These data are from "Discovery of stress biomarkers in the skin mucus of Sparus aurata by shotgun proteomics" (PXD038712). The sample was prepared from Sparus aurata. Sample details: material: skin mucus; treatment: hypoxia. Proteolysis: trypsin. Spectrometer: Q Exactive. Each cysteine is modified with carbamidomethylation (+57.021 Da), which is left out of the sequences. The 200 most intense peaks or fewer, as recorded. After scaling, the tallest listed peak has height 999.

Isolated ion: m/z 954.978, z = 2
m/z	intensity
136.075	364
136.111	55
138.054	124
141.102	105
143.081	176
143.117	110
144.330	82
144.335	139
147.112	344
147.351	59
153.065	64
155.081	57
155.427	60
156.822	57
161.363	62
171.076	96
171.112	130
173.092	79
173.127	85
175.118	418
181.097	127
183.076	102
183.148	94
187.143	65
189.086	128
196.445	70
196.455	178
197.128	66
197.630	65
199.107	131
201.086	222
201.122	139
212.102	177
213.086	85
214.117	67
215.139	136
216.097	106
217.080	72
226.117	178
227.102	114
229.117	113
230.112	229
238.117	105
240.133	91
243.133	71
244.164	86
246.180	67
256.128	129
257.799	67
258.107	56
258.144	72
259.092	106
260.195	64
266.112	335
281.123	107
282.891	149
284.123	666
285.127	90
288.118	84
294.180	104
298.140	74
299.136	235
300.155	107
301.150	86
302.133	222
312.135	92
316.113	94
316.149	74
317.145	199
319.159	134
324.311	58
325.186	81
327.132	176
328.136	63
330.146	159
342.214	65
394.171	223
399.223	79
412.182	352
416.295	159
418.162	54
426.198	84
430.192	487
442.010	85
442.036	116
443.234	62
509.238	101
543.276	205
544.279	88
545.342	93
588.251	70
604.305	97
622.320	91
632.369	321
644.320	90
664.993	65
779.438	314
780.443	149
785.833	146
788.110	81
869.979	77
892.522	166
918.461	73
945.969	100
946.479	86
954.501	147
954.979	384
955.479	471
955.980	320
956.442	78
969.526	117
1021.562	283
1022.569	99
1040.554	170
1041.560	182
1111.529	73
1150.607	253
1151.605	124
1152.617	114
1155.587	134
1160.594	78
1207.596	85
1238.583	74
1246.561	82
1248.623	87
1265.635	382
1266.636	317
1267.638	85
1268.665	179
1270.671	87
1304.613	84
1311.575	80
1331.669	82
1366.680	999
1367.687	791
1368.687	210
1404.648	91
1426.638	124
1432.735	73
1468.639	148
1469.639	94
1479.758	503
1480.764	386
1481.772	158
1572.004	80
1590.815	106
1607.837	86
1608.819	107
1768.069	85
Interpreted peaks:
mz,ion
175.118,y1
416.295,y3
545.342,y4
632.369,y5
779.438,y6
892.522,y7
1021.562,y8
1150.607,y9
1265.635,y10
1366.680,y11
1479.758,y12
1607.837,y13
201.086,b2
302.133,b3
430.192,b4
543.276,b5
644.320,b6
183.076,b2-18
284.123,b3-18
412.182,b4-18
173.092,a2
945.969,p-18^2+
954.979,p^2+
171.076,int. ST-18
187.143,int. LT-28
189.086,int. ST
197.128,int. LT-18
212.102,int. TQ-18
215.139,int. LT
217.080,int. TD
230.112,int. TQ
243.133,int. EL
259.092,int. EE
299.136,int. STQ-18
317.145,int. STQ
285.127,b3-18 M+1
544.279,b5 M+1
780.443,y6 M+1
946.479,p-18^2+ M+1
955.479,p^2+ M+1
955.980,p^2+ M+2
1022.569,y8 M+1
1151.605,y9 M+1
1152.617,y9 M+2
1266.636,y10 M+1
1267.638,y10 M+2
1367.687,y11 M+1
1368.687,y11 M+2
1480.764,y12 M+1
1481.772,y12 M+2
Candidate: [Acetyl]-ASTQLTDEELFSELKR
Match probability: 99%
Chemical formula: C82H133N21O31
Share of listed intensity explained: 53%
Bond coverage: 13 of 15
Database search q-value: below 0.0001
Protein match: Inner nuclear membrane protein Man1 (LEMD3, A0A671TQA9)
Taxon: Sparus aurata